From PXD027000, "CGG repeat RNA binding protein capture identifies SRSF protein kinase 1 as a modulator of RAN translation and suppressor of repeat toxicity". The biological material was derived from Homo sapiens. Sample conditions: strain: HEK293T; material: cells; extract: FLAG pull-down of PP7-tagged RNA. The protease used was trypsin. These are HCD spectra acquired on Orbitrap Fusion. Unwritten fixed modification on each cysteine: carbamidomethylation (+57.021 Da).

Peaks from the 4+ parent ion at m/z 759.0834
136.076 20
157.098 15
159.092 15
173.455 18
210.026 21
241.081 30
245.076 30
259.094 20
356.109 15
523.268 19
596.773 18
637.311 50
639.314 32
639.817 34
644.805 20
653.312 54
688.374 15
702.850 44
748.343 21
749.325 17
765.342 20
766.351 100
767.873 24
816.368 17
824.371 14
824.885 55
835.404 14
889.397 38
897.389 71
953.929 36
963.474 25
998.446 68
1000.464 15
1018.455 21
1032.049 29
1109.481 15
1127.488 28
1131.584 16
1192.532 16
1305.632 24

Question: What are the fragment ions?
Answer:
y4: 523.268
y5: 637.311
y6: 766.351
y7: 897.389
y8: 998.446
y9: 1127.488
b6: 835.404
b7: 963.474
b10: 1192.532
b10^2: 596.773
b11: 1305.632
b11^2: 653.312
b12^2: 702.850
b14^2: 824.885
b15^2: 889.397
b16^2: 953.929
b17^2: 1018.455
y6-H2O: 748.343
y6-NH3: 749.325
y9-H2O: 1109.481
b11-NH3^2: 644.805
b14-NH3^2: 816.368
internal EE-H2O: 241.081
internal ED: 245.076
internal EE: 259.094
imm(Y): 136.076
imm(W): 159.092

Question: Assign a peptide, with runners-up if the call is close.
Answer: WTHDK(+4.03)YQGDGIVEDEEETMENNEEK(+4.03) (near certain)

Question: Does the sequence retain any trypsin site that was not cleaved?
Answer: None were missed.

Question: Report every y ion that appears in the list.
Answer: y4, y5, y6, y7, y8 and y9.

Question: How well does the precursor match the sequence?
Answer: Expected m/z 759.0840; deviation -0.8 ppm.

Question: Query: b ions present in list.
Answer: b6, b7, b10, b11, b12, b14, b15, b16 and b17.